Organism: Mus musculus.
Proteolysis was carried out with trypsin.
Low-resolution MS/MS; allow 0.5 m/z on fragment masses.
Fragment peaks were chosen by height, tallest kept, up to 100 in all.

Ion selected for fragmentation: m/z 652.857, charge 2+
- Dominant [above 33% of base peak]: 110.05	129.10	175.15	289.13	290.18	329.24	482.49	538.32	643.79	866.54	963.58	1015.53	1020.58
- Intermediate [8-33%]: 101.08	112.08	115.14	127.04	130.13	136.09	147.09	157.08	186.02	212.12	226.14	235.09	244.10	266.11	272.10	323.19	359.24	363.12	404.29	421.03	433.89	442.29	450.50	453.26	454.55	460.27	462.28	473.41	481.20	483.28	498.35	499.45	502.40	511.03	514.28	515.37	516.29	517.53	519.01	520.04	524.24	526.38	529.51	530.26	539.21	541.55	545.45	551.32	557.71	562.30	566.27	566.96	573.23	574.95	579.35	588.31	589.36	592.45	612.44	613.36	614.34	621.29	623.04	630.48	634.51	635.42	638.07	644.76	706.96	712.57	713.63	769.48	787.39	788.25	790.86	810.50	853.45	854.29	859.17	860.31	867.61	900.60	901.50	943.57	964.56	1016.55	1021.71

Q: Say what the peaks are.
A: 175.15 y1 +R; 329.24 y3 +PG; 514.28 y5 +GK; 712.57 y7 +PT; 769.48 y8 +G; 866.54 y9 +P; 433.89 y9++; 963.58 y10 +P; 482.49 y10++; 1020.58 y11 +G; 157.08 b2 +GV; 129.10 a2; 643.79 p-H2O++; 867.61 y9 13C; 964.56 y10 13C; 1021.71 y11 13C

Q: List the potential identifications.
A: GVQGPPGPTGKPGR [99%]

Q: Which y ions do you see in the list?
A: y1, y3, y5, y7, y8, y9, y10 and y11.

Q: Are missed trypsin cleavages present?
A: The peptide contains none.